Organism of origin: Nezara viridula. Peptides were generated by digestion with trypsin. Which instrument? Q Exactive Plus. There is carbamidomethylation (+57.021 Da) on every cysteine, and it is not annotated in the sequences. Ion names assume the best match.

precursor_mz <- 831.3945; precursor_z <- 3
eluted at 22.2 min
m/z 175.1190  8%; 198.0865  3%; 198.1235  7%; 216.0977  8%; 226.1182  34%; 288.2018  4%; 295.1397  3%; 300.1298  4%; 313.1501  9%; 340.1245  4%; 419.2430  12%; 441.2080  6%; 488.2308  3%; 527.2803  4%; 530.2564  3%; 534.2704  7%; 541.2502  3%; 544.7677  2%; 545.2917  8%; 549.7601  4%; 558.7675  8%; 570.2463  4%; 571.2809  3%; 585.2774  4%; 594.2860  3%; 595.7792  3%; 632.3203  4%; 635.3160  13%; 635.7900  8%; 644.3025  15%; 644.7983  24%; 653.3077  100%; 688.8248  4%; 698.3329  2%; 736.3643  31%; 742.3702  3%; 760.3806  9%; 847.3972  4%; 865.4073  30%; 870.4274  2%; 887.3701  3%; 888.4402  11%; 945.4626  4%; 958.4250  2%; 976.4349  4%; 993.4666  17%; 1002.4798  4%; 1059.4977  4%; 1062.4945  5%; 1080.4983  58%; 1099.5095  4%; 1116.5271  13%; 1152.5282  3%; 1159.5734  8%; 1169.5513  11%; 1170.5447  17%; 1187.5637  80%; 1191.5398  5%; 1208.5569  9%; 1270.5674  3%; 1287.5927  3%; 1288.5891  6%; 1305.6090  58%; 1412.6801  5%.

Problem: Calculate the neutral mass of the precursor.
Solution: (m/z − 1.00728) × 3 = 2491.162 Da.

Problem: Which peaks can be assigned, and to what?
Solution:
175.1190	y_1
198.0865	SQ-H2O internal
198.1235	PQ-CO internal
216.0977	SQ internal
226.1182	PQ internal
288.2018	y_2
295.1397	PQS-H2O internal
300.1298	QGGG internal
313.1501	PQS internal
419.2430	y_3
441.2080	PQSQ internal
488.2308	y_8-H2O 2+
527.2803	b_5-H2O
530.2564	b_11 2+
534.2704	y_4
545.2917	b_5
549.7601	b_12-H2O 2+
558.7675	b_12 2+
585.2774	b_13-H2O 2+
594.2860	b_13 2+
595.7792	y_10-H2O 2+
632.3203	b_6
635.3160	y_5
644.3025	y_11-H2O 2+
644.7983	y_11-NH3 2+
653.3077	y_11 2+
688.8248	y_12 2+
698.3329	b_15-NH3 2+
736.3643	y_6
742.3702	b_7-H2O
760.3806	b_7
847.3972	y_7-H2O
865.4073	y_7
870.4274	b_8-H2O
888.4402	b_8
945.4626	b_9
976.4349	y_8-NH3
993.4666	y_8
1002.4798	b_10
1059.4977	b_11
1062.4945	y_9-H2O
1080.4983	y_9
1099.5095	b_12-NH3
1116.5271	b_12
1159.5734	a_13
1169.5513	b_13-H2O
1170.5447	b_13-NH3
1187.5637	b_13
1191.5398	y_10-NH3
1208.5569	y_10
1287.5927	y_11-H2O
1288.5891	y_11-NH3
1305.6090	y_11
1412.6801	b_15

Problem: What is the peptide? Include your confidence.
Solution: KTDSLSQQGGGGAPQSQETTDMLR
Confidence in the match: 99%

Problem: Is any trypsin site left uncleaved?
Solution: Cleavage was missed after K1, for a total of 1.